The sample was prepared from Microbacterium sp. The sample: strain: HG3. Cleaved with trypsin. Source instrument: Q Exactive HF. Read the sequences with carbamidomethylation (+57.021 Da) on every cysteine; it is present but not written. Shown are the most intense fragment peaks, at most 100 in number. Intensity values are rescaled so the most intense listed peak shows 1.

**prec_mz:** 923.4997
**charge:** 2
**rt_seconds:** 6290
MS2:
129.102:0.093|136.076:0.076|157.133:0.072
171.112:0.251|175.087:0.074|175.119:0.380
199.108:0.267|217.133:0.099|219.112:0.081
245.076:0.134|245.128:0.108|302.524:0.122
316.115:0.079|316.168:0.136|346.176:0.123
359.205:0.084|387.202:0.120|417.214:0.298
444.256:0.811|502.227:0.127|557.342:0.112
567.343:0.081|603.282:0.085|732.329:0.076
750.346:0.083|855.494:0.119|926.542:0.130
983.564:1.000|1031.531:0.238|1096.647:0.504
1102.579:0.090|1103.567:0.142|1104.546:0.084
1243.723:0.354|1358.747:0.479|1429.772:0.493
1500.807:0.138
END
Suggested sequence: TPFAADFIGAANLLPATR
How sure: firm, 99%
Backbone bonds with an ion: 12 of 17
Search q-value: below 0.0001
Stretches of unproven order: T1-P2, A11-L13, P15-T17
Ions assigned: 175.119 y1+; 444.256 y4+; 557.342 y5+; 855.494 y8+; 926.542 y9+; 983.564 y10+; 1096.647 y11+; 1243.723 y12+; 1358.747 y13+; 1429.772 y14+; 1500.807 y15+; 199.108 b2+; 346.176 b3+; 417.214 b4+; 603.282 b6+; 750.346 b7+; 732.329 b7-H2O+; 171.112 a2+; 217.133 int PF-CO; 219.112 int FA; 245.128 int PF; 316.168 int PFA; 387.202 int PFAA; 502.227 int PFAAD